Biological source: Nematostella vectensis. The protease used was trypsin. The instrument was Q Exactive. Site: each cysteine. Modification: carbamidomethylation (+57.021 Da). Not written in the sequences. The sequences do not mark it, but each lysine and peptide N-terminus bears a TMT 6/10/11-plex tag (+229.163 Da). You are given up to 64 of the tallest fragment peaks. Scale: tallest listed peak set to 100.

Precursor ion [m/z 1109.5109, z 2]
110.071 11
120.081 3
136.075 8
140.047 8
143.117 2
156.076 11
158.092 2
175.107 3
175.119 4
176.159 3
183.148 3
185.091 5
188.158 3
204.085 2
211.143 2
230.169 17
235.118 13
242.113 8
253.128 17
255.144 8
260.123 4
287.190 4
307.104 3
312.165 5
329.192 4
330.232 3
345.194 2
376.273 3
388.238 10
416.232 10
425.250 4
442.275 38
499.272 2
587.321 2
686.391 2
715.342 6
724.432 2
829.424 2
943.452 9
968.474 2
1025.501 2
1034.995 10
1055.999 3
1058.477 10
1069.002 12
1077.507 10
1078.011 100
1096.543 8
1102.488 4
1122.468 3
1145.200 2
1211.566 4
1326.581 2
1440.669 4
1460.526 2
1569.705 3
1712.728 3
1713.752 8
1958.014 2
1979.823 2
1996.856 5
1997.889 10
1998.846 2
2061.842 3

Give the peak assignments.
mz,ion
120.081,Imm-F
136.075,Imm-Y
158.092,y1-17
175.119,y1
230.169,tag ion
255.144,y2-17
287.190,b1
312.165,y3-17
329.192,y3
388.238,a2
416.232,b2
425.250,y4-17
442.275,y4
499.272,b3-64
715.342,b5-64
943.452,b7-64
968.474,y8
1025.501,y9
1058.477,b8-64
1077.507,p-64^2
1096.543,y10
1122.468,b8
1211.566,y11
1326.581,y12

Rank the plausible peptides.
  GEM[+15.9949]SELDDAGTYFDLGPR 0.99